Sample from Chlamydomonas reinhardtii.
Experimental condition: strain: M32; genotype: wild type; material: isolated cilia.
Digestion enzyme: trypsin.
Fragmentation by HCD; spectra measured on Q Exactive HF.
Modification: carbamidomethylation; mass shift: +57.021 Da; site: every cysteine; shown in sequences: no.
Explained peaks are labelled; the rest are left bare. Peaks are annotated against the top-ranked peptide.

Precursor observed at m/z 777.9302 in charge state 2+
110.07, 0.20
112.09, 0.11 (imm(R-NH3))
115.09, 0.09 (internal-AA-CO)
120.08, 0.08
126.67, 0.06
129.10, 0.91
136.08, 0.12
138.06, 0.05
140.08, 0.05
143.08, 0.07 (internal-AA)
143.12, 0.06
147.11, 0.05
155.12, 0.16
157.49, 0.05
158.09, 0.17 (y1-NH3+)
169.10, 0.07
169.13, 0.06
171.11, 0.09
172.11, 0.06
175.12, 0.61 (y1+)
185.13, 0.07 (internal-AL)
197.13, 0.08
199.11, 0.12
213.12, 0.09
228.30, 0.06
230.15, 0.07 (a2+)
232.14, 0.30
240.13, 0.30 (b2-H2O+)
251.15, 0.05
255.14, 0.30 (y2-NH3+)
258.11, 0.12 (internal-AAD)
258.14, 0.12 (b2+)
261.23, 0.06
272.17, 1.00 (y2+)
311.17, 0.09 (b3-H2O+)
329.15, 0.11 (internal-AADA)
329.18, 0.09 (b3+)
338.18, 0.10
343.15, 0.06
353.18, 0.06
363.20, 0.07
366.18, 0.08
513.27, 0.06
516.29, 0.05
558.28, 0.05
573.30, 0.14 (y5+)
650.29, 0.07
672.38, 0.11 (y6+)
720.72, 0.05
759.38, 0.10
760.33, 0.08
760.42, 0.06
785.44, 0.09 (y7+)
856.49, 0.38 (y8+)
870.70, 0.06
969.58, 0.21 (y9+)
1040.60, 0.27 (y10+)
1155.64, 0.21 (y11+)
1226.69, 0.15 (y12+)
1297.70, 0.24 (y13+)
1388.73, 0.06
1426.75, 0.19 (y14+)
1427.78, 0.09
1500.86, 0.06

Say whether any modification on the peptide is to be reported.
No.

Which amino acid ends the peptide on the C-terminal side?
Arginine, written R.

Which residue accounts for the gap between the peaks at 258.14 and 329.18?
Measured gap 71.04 versus residue mass 71.04: a match to alanine (A).

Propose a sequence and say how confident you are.
KEAADALALVTAEPR
Assignment confidence: 99%
Runners-up: none

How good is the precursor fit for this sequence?
From the calculated m/z, 777.9279, an error of +2.9 ppm follows.

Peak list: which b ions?
b2 and b3.